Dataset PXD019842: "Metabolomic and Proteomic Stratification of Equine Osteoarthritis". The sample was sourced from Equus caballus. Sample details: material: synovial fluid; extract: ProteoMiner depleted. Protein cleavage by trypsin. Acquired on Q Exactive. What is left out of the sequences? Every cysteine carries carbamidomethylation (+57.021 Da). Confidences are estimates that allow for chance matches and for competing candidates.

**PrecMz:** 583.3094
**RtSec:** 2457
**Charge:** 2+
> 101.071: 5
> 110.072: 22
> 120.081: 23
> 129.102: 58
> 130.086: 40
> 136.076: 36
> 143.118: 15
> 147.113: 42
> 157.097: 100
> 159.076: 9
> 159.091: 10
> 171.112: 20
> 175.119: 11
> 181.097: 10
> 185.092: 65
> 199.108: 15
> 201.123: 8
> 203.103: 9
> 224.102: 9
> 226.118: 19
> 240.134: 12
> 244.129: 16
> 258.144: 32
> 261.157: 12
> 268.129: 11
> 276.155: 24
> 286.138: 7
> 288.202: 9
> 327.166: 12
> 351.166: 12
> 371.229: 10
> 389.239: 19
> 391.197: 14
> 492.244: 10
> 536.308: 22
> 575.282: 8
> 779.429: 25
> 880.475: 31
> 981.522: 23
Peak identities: y1+ 147.113 | y2+ 276.155 | y3+ 389.239 | y4+ 536.308 | y7+ 779.429 | y8+ 880.475 | y9+ 981.522 | b2+ 185.092 | b3+ 286.138 | y1-H2O+ 129.102 | y1-NH3+ 130.086 | y3-H2O+ 371.229 | b3-H2O+ 268.129 | a2+ 157.097 | a3+ 258.144 | int TG 159.076 | int PT-CO 171.112 | int PT-H2O 181.097 | int PT 199.108 | int TT 203.103 | int GSV-H2O 226.118 | int GSV 244.129 | int FI 261.157 | int GSVF 391.197 | F immonium 120.081
Assignment: SPTTGSVFIEK
Assignment confidence: 0.99
Competing matches: -
Modifications: none; Formula: C52H84N12O18; Monoisotopic mass: 1164.6027 Da; Mass error: +1.4 ppm; Matched intensity: 78%; Bonds covered: 7 of 10; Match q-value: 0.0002; Measured neutral mass: 1164.604 Da